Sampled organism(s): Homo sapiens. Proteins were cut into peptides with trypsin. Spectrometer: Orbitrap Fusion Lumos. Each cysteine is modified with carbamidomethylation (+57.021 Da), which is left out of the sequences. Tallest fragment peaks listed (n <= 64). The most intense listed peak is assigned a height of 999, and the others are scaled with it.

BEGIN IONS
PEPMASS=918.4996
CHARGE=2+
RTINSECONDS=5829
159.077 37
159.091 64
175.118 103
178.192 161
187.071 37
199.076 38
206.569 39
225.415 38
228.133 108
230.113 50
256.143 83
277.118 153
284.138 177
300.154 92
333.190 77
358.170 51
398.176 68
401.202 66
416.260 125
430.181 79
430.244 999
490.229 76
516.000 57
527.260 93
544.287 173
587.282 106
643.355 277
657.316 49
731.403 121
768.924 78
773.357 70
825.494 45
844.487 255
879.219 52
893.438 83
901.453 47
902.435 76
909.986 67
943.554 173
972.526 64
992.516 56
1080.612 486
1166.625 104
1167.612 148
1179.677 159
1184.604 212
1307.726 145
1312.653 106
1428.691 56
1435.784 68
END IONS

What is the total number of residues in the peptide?
Residues: 16.

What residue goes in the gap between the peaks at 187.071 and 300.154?
The spacing of 113.083 matches leucine or isoleucine (L/I), whose residue mass is 113.084.

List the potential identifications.
DALTQQVHVLSLDQIR
Reliability: almost certain

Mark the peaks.
y1+ = 175.118, y3+ = 416.260, y6+ = 731.403, y7+ = 844.487, y8+ = 943.554, y9+ = 1080.612, y10+ = 1179.677, y11+ = 1307.726, y12+ = 1435.784, y13++ = 768.924, b2+ = 187.071, b3+ = 300.154, b4+ = 401.202, b6+ = 657.316, b8+ = 893.438, b9+ = 992.516, a2+ = 159.077, prec-NH3++ = 909.986, internal TQQ = 358.170

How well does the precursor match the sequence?
We calculate m/z 918.5023, so the error is -3.0 ppm.

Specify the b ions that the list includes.
b2, b3, b4, b6, b8 and b9.

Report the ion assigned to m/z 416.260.
The annotation at m/z 416.260 is y3+, which stands for the last 3 residues (QIR), charge 1+.